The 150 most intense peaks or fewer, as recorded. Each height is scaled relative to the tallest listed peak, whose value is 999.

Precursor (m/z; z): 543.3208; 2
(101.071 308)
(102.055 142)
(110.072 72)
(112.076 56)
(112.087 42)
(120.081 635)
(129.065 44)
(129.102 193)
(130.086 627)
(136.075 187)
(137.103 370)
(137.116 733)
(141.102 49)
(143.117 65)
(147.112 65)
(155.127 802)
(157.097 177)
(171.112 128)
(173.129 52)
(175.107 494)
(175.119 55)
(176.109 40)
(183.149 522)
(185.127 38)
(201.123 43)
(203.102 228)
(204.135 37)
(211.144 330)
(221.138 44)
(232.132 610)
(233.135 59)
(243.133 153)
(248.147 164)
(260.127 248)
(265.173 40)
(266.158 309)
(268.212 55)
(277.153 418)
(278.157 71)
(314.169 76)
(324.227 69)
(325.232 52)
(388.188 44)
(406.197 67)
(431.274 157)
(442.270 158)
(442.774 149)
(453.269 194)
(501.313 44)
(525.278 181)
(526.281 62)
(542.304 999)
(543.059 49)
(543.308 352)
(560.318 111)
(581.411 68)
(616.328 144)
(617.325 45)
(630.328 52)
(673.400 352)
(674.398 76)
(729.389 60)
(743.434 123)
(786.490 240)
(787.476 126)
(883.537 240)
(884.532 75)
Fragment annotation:
ion	m/z
y(1) +K(+8)	155.127
y(2) +I	268.212
y(3) +Y	431.274
y(4) +E	560.318
y(5) +L	673.400
y(6) +L	786.490
y(7) +P	883.537
y(7)^2	442.270
b(2) +TT	203.102
y(1)-H2O	137.116
y(4)-H2O	542.304
a(2)	175.107
int. PLL	324.227
int. LEY-H2O	388.188
int. LEY	406.197
int. PLLE	453.269
immonium E	102.055
immonium Y	136.075
a(2) M+1	176.109
y(7)^2 M+1	442.774
y(4)-H2O M+1	543.308
y(5) M+1	674.398
y(7) M+1	884.532
Possible sequences:
- TTPLLEYIK(+8)	0.99
PTMs: a heavy SILAC label on K9; Chemical formula: C45[13C]6H84N8[15N]2O15; Calculated monoisotopic mass: 1084.6260 Da; Mass error: +1.0 ppm; Share of listed intensity explained: 46%; Bond coverage: 7 of 8; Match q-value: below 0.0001; From protein: Regulator of nonsense transcripts 3A (UPF3A, Q9H1J1); Position in protein: 214-222; Species: Homo sapiens; Measured neutral mass: 1084.627 Da; Residues the ladder does not order: none

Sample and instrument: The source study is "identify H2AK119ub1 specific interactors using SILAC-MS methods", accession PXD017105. Origin (species): Homo sapiens. The sample was digested using trypsin. Spectra were acquired by HCD fragmentation; the instrument was Q Exactive.